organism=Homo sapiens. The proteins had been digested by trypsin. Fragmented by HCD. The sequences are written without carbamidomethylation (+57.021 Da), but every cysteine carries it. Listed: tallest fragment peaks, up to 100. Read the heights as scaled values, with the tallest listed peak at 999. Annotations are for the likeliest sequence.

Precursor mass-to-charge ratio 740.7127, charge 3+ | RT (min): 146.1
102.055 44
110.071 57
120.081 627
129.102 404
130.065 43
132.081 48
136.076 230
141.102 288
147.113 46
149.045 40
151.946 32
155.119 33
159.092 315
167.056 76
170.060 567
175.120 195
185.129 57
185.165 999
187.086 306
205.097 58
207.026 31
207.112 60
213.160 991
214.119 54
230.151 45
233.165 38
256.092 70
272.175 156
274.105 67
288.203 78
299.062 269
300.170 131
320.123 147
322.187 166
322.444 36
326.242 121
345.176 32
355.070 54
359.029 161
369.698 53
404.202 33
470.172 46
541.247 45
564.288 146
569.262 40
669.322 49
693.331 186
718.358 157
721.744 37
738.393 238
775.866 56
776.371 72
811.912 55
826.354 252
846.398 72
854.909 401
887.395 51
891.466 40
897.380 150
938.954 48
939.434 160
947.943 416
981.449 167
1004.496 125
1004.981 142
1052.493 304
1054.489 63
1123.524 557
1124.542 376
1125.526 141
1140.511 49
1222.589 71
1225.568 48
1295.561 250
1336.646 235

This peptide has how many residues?
Residues: 19.

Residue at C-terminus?
R = arginine.

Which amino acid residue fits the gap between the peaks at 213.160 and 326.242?
Gap: 113.082 | Match: leucine or isoleucine (L/I) | Residue mass: 113.084

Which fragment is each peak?
175.120 y1 +R | 564.288 y4 +NFQ | 693.331 y5 +E | 981.449 y7 +CK | 1052.493 y8 +A | 1123.524 y9 +A | 1222.589 y10 +V | 1336.646 y11 +N | 718.358 y12 2+ +V | 775.866 y13 2+ +D | 854.909 y15 2+ +GT | 947.943 y16 2+ +W | 1004.496 y17 2+ +I | 213.160 b2 +LV | 326.242 b3 +I | 846.398 y15-NH3 2+ | 938.954 y16-H2O 2+ | 939.434 y16-NH3 2+ | 185.165 a2 | 214.119 VN internal | 256.092 GTD-H2O internal | 272.175 IW-CO internal | 274.105 GTD internal | 300.170 IW internal | 102.055 imm(E) | 120.081 imm(F) | 159.092 imm(W) | 776.371 y13 2+ M+1

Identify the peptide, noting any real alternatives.
1. LVIWGTDVNVAACKENFQR (99%)

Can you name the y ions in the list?
y1, y4, y5, y7, y8, y9, y10, y11, y12, y13, y15, y16 and y17.

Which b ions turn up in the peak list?
b2 and b3.

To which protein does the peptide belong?
DNA replication licensing factor MCM4 (MCM4, P33991), residues 150 to 168.